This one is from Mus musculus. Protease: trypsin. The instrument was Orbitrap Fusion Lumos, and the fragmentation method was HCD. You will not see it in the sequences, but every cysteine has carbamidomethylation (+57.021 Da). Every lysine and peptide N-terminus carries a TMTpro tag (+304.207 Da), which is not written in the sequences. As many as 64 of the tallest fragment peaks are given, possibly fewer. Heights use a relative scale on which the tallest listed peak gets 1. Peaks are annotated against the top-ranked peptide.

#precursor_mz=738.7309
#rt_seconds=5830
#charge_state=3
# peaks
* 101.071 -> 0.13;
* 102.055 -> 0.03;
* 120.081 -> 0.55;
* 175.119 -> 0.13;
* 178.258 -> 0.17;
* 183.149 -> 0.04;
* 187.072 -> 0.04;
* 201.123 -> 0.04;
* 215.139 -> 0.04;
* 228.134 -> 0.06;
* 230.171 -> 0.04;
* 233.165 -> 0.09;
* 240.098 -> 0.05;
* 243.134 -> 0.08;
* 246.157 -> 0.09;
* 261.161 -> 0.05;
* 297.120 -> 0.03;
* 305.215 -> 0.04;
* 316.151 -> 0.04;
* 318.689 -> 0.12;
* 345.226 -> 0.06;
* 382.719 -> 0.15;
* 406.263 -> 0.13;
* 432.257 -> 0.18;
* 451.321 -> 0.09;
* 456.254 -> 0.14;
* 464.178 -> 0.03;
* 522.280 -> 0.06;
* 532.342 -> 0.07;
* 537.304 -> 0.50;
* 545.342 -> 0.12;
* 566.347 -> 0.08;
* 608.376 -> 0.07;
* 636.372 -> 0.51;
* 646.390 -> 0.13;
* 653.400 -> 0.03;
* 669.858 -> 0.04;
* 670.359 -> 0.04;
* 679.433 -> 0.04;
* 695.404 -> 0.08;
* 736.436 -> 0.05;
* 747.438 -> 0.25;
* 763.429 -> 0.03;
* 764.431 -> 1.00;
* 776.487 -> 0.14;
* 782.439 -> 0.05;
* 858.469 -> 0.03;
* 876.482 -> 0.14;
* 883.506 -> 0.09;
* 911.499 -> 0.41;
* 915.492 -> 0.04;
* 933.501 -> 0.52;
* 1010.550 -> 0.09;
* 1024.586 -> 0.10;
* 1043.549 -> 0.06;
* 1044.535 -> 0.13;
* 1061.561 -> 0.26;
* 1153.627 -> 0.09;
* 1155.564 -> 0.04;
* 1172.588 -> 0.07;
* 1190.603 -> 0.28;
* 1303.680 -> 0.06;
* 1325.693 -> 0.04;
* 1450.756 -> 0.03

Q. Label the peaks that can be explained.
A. 175.119 (y1+) | 246.157 (y2+) | 345.226 (y3+) | 432.257 (y4+) | 545.342 (y5+) | 646.390 (y6+) | 747.438 (y7+) | 876.482 (y8+) | 933.501 (y9+) | 1061.561 (y10+) | 1190.603 (y11+) | 1303.680 (y12+) | 1450.756 (y13+) | 406.263 (b1+) | 537.304 (b2+) | 636.372 (b3+) | 764.431 (b4+) | 911.499 (b5+) | 1024.586 (b6+) | 1153.627 (b7+) | 858.469 (y8-H2O+) | 915.492 (y9-H2O+) | 1043.549 (y10-H2O+) | 1044.535 (y10-NH3+) | 522.280 (y10-H2O++) | 1172.588 (y11-H2O+) | 608.376 (a3+) | 736.436 (a4+) | 883.506 (a5+) | 187.072 (internal GE) | 201.123 (internal LS) | 215.139 (internal TL) | 228.134 (internal VQ) | 233.165 (internal FL-CO) | 243.134 (internal LE) | 261.161 (internal FL) | 101.071 (imm(Q)) | 102.055 (imm(E)) | 120.081 (imm(F)) | 305.215 (tag ion)

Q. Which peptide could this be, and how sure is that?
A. TMVQFLEQGETTLSVAR 99%

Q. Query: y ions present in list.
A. y1, y2, y3, y4, y5, y6, y7, y8, y9, y10, y11, y12 and y13.

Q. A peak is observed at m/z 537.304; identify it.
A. That's b2+ at m/z 537.304, in other words the first 2 residues (TM), charge 1+.